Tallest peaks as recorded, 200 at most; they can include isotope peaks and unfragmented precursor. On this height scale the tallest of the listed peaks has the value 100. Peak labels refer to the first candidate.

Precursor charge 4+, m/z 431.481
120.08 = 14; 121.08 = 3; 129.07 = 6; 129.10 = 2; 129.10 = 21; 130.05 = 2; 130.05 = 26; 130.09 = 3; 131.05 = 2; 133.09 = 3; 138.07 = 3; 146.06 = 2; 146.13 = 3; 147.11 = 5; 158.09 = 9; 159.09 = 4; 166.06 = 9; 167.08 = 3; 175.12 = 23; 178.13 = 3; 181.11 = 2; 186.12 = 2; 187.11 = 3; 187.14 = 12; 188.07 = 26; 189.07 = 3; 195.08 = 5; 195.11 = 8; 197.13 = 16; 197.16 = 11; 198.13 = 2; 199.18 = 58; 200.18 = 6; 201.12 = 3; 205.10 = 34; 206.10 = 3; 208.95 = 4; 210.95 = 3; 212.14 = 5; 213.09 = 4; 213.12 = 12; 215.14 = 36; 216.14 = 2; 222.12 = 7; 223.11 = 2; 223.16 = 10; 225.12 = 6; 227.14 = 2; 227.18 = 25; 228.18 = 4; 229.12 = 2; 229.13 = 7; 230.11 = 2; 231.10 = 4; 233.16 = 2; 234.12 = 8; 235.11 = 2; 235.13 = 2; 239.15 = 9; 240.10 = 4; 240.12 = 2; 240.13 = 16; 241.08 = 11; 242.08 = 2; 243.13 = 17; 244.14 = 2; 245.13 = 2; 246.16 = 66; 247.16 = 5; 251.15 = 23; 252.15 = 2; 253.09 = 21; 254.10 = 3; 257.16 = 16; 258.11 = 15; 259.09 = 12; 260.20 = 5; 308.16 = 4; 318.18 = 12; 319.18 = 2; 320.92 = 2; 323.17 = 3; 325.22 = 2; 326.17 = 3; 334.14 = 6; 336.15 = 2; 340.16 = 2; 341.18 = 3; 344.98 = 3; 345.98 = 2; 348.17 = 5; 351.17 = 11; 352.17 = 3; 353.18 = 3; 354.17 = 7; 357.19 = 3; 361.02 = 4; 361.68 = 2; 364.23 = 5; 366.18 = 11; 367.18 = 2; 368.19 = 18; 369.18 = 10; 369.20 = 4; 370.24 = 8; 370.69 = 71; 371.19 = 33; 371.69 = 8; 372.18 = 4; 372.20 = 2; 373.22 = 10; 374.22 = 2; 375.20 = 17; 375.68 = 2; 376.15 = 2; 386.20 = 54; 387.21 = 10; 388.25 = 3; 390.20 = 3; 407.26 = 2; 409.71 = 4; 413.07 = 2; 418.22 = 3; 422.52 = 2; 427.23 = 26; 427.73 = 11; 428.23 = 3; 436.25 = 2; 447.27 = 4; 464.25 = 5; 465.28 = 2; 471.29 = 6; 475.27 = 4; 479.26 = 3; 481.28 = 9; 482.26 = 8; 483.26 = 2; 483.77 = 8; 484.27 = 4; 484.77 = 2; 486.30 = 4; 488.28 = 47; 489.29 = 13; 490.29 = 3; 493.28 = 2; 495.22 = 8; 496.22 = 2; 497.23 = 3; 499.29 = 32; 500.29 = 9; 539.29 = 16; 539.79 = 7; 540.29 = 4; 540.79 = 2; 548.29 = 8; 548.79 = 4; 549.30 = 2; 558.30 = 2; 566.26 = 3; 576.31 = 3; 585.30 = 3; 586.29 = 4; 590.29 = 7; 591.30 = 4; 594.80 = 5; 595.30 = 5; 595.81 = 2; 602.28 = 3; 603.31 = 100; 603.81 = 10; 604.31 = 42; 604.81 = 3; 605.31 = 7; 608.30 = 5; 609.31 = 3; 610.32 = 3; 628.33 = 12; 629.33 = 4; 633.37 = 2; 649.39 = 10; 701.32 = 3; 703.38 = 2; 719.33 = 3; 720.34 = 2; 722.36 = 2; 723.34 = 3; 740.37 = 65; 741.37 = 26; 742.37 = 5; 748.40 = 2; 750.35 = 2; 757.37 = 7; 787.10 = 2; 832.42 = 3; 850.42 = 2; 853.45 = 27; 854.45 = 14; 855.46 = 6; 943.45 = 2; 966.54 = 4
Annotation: y1 = 175.12, y2 = 246.16, y3 = 375.20, y4 = 488.28, y5 = 603.31, y6 = 740.37, y6 2+ = 370.69, y7 = 853.45, y7 2+ = 427.23, y8 = 966.54, y8 2+ = 483.77, y9 2+ = 548.29, b2 = 257.16, b3 = 386.20, b4 = 499.29, b5 = 628.33, b6 = 757.37, y1-NH3 = 158.09, y2-NH3 = 229.13, y3-H2O = 357.19, y5-H2O = 585.30, y5-NH3 = 586.29, y6-H2O = 722.36, y6-NH3 = 723.34, y6-H2O 2+ = 361.68, y7-H2O 2+ = 418.22, y9-H2O 2+ = 539.29, b2-H2O = 239.15, b2-NH3 = 240.13, b2-H2O 2+ = 120.08, b3-H2O = 368.19, b3-NH3 = 369.18, b4-H2O = 481.28, b4-NH3 = 482.26, b5-H2O = 610.32, a4 = 471.29, int IL-CO = 199.18, int DL-CO = 201.12, int EL-CO = 215.14, int LH-CO = 223.16, int EL-H2O = 225.12, int IL = 227.18, int DL = 229.12, int QE-CO = 230.11, int EE-CO = 231.10, int QE-H2O = 240.10, int EE-H2O = 241.08, int EL = 243.13, int LH = 251.15, int HD = 253.09, int QE = 258.11, int EE = 259.09, int QEL-H2O = 353.18, int ELE-H2O = 354.17, int ILH = 364.23, int LHD = 366.18, int QEL = 371.19, int ELE = 372.18, int ILHD = 479.26, int EILH = 493.28, int HDLE = 495.22, int IL-CO isotope = 200.18, int EL-CO isotope = 216.14, int IL isotope = 228.18, int EE-H2O isotope = 242.08, int EL isotope = 244.14, y2 isotope = 247.16, int LH isotope = 252.15, int HD isotope = 254.10, int LHD isotope = 367.18, b3-H2O isotope = 369.20, int QEL isotope = 372.20, b3 isotope = 387.21, y7 2+ isotope = 427.73, y7 2+ 2nd isotope = 428.23, b4-NH3 isotope = 483.26, y8 2+ isotope = 484.27, y8 2+ 2nd isotope = 484.77, y4 isotope = 489.29, y4 2nd isotope = 490.29, int HDLE isotope = 496.22, b4 isotope = 500.29, y9-H2O 2+ isotope = 539.79, y9-H2O 2+ 2nd isotope = 540.29, y9-H2O 2+ 3rd isotope = 540.79, y9 2+ isotope = 548.79, y9 2+ 2nd isotope = 549.30, y5 isotope = 604.31, y5 2nd isotope = 605.31, b5 isotope = 629.33, y6 isotope = 741.37, y6 2nd isotope = 742.37, y7 isotope = 854.45, y7 2nd isotope = 855.46
Rank 1: KQELEEILHDLEAR
Confidence: 99%
Lower-ranked matches: none found
Mods: none; Elemental formula: C74H123N21O26; Bond coverage: 12 of 13; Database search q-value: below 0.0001; Protein: Myosin-9 (LOC127357124, A0A8C4IEE6); Organism: Dicentrarchus labrax; Observed mass: 1721.895 Da

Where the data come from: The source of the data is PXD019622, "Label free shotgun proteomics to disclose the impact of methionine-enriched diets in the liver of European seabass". The sample was prepared from Dicentrarchus labrax. Sample conditions: material: liver; time: 85 days of feeding. Digestion was done with trypsin. These spectra were measured on Q Exactive.